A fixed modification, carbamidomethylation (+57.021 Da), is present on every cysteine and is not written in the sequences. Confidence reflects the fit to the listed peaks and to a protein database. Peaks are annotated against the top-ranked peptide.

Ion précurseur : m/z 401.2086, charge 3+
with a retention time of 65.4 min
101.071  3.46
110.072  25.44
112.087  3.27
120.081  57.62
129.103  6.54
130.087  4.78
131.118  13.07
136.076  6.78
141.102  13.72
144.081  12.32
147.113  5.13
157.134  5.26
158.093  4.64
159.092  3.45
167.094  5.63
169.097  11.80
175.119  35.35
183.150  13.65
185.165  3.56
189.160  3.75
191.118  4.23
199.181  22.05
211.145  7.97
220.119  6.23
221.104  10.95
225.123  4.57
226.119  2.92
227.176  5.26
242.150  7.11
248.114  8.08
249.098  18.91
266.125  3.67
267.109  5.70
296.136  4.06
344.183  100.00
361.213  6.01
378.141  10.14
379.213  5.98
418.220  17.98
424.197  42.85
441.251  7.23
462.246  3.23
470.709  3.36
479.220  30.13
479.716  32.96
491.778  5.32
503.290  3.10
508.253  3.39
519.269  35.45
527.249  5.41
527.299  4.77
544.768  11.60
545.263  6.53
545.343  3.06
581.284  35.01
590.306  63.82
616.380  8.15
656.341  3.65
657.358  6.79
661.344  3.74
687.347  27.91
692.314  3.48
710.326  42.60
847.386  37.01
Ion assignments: 175.119 y1+ | 418.220 y3+ | 581.284 y4+ | 710.326 y5+ | 847.386 y6+ | 424.197 y6++ | 544.768 y8++ | 227.176 b2+ | 158.093 y1-NH3+ | 692.314 y5-H2O+ | 479.220 y7-H2O++ | 479.716 y7-NH3++ | 199.181 a2+ | 508.253 int(LQHE) | 101.071 Imm-Q | 110.072 Imm-H | 112.087 Imm-R-NH3 | 136.076 Imm-Y | 159.092 Imm-W
Likeliest peptide: ILQHEYGWR, probability 0.99
Monoisotopic mass: 1200.6040 Da
Mass error: -0.0 ppm
Share of listed intensity explained: 40%
Bond coverage: 7 of 8
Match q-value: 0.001
From protein: Monocarboxylate transporter 4 (SLC16A3, P57788)
Measured neutral mass: 1200.604 Da

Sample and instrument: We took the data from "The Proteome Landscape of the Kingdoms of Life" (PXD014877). Conditions of this sample: organism: Gallus gallus; fraction: high-pH fraction 7. The protease here was trypsin. Instrument: Q Exactive, HCD.